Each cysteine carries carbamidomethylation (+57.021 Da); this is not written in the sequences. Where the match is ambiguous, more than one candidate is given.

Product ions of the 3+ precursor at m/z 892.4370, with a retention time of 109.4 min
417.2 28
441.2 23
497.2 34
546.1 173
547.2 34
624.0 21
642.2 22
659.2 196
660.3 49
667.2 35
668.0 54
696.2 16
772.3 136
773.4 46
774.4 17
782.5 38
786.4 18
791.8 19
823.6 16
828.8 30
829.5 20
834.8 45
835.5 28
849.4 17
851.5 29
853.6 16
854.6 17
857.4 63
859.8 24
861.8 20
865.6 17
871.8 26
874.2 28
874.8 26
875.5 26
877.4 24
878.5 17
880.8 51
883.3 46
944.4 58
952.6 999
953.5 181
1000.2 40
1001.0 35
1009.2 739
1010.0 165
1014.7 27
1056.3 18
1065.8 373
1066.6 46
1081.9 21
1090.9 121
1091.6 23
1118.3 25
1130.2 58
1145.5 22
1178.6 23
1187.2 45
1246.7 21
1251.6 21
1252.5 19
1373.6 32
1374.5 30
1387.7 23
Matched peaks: 1246.7 -> y10, 782.5 -> y13^2+ +TES, 952.6 -> y16^2+ +NPE, 1009.2 -> y17^2+ +I, 1065.8 -> y18^2+ +I, 1130.2 -> y19^2+ +E, 417.2 -> b3 +(+42.01)-MEN, 546.1 -> b4 +E, 659.2 -> b5 +I, 772.3 -> b6 +I, 642.2 -> b5-NH3, 547.2 -> b4 isotope, 660.3 -> b5 isotope, 773.4 -> b6 isotope
Putative peptide: (+42.01)-MENEIINPETESPSYNLQQIKR, probable
Explained intensity: 62%
Backbone bonds with an ion: 6 of 21
Protein match: RETREG1-3/ARL6IP-like N-terminal reticulon-homology domain-containing protein (A0A8W8JBT1)
Taxon: Magallana gigas

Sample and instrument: Source species: Magallana gigas. Sample details: material: gill mitochondria; extract: phosphoprotein-enriched mitochondrial proteins. For digestion, trypsin was used. Acquired with CID fragmentation. MS2 resolution: low (0.5 m/z tolerance).